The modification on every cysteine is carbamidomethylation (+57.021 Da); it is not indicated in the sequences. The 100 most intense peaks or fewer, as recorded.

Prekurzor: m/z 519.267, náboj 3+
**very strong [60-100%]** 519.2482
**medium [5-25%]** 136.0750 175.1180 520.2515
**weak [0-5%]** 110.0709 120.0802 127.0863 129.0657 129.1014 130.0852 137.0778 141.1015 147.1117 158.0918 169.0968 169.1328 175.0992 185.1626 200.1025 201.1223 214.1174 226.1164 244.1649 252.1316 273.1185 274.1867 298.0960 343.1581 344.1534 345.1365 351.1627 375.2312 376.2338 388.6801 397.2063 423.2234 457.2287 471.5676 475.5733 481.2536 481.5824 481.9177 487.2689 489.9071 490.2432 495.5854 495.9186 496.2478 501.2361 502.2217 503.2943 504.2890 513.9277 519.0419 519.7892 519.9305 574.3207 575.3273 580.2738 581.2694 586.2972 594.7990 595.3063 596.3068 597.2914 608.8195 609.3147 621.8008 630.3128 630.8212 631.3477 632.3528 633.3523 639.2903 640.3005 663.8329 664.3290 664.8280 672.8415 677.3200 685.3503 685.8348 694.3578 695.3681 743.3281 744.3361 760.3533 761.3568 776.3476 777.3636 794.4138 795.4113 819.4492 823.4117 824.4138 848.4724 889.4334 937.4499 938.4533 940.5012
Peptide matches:
1. APQAAGK[+43.0058]IHTDFEK: 0.85
2. anything else: 0.15
Calculated mass: 1554.7791 Da
Explained intensity: 9%
Backbone bonds with an ion: 9 of 13
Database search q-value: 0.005
Species: Homo sapiens
Neutral mass: 1554.779 Da
Peaks accounted for: H immonium 110.0709, F immonium 120.0802, y1-H2O+ 129.1014, y1-NH3+ 130.0852, a2+ 141.1015, y1+ 147.1117, b2+ 169.0968, b4-NH3+ 351.1627, y6++ 388.6801, y3+ 423.2234, y13+++ 495.5854, y13+++ iso1 495.9186, y10-NH3++ 586.2972, y10++ 594.7990, y11-NH3++ 621.8008, y11++ 630.3128, y5+ 639.2903, y12-H2O++ 685.3503, y12-NH3++ 685.8348, y12++ 694.3578, y6+ 776.3476, y7+ 889.4334

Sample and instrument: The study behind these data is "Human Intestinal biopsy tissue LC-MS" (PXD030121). Species sampled: Homo sapiens. Sample conditions: material: colon biopsy tissue; clinical group: severe ulcerative colitis; treatment: none (no infliximab history). Enzyme used for proteolysis: trypsin. Note that the data were acquired on Orbitrap Exploris 480 with HCD fragmentation.